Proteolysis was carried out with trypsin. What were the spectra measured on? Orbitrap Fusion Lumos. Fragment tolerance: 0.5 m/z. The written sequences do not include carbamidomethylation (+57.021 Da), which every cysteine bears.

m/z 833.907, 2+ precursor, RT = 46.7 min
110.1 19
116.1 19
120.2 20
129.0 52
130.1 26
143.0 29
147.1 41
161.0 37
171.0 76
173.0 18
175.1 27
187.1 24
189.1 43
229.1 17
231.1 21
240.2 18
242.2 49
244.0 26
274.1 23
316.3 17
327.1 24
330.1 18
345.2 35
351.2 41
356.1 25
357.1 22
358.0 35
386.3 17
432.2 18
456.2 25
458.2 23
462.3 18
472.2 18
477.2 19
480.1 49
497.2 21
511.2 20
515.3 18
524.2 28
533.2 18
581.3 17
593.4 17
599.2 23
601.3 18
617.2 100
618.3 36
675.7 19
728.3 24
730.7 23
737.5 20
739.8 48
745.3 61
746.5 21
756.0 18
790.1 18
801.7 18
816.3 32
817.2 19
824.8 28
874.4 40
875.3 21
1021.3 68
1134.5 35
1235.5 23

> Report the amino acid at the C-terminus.
It is lysine (K).

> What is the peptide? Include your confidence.
* STAGDTLFEKHEGFK 99%

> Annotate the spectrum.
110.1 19 H immonium
116.1 19 ?
120.2 20 ?
129.0 52 y1-H2O
130.1 26 ?
143.0 29 ?
147.1 41 y1
161.0 37 a2
171.0 76 b2-H2O
173.0 18 ?
175.1 27 ?
187.1 24 ?
189.1 43 b2
229.1 17 ?
231.1 21 ?
240.2 18 ?
242.2 49 ?
244.0 26 ?
274.1 23 ?
316.3 17 ?
327.1 24 ?
330.1 18 ?
345.2 35 ?
351.2 41 y3
356.1 25 ?
357.1 22 ?
358.0 35 ?
386.3 17 ?
432.2 18 b5
456.2 25 ?
458.2 23 ?
462.3 18 ?
472.2 18 ?
477.2 19 ?
480.1 49 y4
497.2 21 ?
511.2 20 y8++
515.3 18 ?
524.2 28 ?
533.2 18 b6
581.3 17 ?
593.4 17 ?
599.2 23 y5-H2O
601.3 18 ?
617.2 100 y5
618.3 36 y5 isotope
675.7 19 y11++
728.3 24 y6-NH3
730.7 23 ?
737.5 20 ?
739.8 48 y13++
745.3 61 y6
746.5 21 ?
756.0 18 ?
790.1 18 ?
801.7 18 ?
816.3 32 ?
817.2 19 ?
824.8 28 parent-H2O++
874.4 40 y7
875.3 21 y7 isotope
1021.3 68 y8
1134.5 35 y9
1235.5 23 y10